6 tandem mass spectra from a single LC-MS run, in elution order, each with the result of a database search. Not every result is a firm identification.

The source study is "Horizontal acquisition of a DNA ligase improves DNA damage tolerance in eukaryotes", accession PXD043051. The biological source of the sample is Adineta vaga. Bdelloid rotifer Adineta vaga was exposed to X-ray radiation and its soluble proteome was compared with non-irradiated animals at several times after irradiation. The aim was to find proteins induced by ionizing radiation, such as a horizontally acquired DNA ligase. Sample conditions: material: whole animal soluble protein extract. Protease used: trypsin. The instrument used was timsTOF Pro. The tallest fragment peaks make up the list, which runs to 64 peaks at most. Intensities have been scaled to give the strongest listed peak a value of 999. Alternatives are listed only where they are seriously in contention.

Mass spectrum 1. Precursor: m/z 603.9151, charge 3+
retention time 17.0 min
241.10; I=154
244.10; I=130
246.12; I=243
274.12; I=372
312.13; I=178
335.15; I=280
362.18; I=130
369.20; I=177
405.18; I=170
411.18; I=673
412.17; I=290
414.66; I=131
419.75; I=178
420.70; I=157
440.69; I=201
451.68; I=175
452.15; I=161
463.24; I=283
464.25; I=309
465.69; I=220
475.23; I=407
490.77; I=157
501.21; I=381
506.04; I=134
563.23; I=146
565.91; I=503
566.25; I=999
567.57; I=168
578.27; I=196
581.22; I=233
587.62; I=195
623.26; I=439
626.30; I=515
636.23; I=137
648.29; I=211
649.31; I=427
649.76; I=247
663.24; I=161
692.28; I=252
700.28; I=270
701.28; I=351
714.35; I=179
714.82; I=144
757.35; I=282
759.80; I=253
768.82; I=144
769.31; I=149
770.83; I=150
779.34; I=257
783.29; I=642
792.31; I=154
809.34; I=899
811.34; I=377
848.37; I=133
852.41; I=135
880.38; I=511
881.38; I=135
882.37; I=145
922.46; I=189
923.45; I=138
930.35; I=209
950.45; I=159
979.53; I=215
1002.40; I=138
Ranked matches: unassigned

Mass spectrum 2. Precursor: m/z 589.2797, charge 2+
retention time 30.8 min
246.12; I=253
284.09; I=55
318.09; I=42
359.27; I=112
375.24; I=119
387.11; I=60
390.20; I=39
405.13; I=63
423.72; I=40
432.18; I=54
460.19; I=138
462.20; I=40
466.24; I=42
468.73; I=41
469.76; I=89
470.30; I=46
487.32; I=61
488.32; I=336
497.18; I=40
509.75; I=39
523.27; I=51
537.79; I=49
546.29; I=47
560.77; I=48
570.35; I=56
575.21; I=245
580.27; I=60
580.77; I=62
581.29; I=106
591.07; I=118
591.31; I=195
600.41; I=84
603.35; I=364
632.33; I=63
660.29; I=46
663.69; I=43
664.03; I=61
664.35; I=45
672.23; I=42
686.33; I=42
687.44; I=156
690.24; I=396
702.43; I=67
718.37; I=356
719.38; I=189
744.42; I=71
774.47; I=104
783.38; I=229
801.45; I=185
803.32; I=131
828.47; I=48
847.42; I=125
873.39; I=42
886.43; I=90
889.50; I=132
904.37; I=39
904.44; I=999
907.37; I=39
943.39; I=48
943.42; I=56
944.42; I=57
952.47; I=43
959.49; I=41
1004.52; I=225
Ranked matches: no peptide assigned

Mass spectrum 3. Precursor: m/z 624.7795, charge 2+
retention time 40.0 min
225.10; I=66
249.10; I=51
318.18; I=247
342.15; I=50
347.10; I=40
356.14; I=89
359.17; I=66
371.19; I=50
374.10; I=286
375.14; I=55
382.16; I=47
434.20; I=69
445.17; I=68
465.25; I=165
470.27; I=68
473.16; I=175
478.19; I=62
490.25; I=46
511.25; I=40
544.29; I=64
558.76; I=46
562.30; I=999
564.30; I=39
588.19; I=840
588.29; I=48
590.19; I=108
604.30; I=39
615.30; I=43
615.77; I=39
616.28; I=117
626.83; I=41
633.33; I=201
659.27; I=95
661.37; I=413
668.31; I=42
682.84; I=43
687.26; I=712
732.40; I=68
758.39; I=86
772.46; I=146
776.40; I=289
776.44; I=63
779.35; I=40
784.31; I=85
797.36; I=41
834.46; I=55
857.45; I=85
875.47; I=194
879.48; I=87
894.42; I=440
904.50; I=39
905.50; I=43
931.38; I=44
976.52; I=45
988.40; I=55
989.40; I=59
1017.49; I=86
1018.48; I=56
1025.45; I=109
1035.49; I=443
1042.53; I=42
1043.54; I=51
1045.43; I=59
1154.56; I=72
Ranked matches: no reliable match

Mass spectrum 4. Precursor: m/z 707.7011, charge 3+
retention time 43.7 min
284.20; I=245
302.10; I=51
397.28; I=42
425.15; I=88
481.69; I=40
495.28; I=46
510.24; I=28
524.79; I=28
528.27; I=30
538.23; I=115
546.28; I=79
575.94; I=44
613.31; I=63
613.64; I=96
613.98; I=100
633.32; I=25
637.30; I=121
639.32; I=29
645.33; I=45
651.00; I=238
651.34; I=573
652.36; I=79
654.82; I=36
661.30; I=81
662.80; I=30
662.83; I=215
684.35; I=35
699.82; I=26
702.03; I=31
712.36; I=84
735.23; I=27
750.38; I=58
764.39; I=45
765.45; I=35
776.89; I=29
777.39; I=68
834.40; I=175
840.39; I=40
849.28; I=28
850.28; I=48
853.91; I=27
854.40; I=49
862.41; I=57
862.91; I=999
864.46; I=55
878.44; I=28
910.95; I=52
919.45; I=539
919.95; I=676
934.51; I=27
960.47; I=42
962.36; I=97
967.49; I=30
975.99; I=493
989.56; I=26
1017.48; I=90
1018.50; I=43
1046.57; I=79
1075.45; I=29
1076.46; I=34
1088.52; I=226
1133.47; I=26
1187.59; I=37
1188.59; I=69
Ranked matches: {"AVLIGDEVHVAGNK(cam)DQWGR": "moderate"}
Peak assignments:
y15++ 862.91
y16++ isotope 919.95
y16++ 919.45
y17++ 975.99
b3 284.20
y17+++ 651.00
y9 1088.52
y11++ 662.83
y14++ 834.40
y16+++ isotope 613.64
y8 1017.48
y12++ 712.36
y5 661.30
y4 546.28
y16+++ 613.31
y16-NH3++ 910.95
GDE internal 302.10
y15-NH3++ 854.40
b4 397.28
y7 960.47
y10 1187.59
p-NH3+++ 702.03
y4-H2O 528.27
y17-NH3++ 967.49
y13++ 776.89
b9 934.51
y15-H2O++ 853.91

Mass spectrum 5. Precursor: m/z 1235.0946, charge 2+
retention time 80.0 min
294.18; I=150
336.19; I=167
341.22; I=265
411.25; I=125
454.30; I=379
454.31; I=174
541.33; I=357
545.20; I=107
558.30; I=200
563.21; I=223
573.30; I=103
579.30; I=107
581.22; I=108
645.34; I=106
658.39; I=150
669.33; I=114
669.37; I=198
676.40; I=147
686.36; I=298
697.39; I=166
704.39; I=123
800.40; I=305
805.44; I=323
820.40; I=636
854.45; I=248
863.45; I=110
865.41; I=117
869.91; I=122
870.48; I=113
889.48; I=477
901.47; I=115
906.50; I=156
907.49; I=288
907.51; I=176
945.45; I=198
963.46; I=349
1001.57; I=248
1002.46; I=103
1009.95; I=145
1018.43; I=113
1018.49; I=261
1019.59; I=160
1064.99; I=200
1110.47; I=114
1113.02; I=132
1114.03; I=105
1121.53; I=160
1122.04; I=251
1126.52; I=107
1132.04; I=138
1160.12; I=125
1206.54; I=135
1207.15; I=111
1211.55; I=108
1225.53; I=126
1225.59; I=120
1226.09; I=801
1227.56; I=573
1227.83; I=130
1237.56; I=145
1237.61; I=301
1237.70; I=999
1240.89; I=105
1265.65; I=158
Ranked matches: unknown

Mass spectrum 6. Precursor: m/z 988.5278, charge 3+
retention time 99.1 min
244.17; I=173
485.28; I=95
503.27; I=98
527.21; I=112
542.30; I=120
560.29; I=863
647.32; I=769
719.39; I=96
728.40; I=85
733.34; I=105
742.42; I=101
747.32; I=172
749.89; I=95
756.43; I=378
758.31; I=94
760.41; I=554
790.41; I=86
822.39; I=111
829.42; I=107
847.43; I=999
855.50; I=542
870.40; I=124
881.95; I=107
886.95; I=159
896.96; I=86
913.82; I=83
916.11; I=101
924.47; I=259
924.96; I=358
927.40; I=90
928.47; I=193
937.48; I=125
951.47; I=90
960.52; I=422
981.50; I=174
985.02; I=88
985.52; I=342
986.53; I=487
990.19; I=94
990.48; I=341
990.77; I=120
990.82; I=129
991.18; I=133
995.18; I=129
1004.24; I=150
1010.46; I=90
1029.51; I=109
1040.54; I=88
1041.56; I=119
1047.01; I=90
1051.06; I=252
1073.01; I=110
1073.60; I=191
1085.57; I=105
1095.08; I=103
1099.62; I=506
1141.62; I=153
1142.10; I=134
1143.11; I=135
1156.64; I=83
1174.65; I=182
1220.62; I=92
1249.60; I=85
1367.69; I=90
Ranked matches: {"IIFGPELVMLGPDEQFTLISLSGC(cam)VPK at M+3": "strong", "IIFGPELVMLGPDEQ(deam)FTLISLSGC(cam)VPK at M+2": "very weak"}
Modifications: carbamidomethylation on C24
Matched intensity: 40%
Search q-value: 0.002
Peak assignments (first sequence):
y8 847.43
y5 560.29
y6 647.32
y7 760.41
y9 960.52
y17++ isotope 924.96
y17++ 924.47
y10 1073.60
y11 1174.65
y2 244.17
y16-H2O++ 886.95
y4 503.27
y25++ 1367.69
y11-H2O 1156.64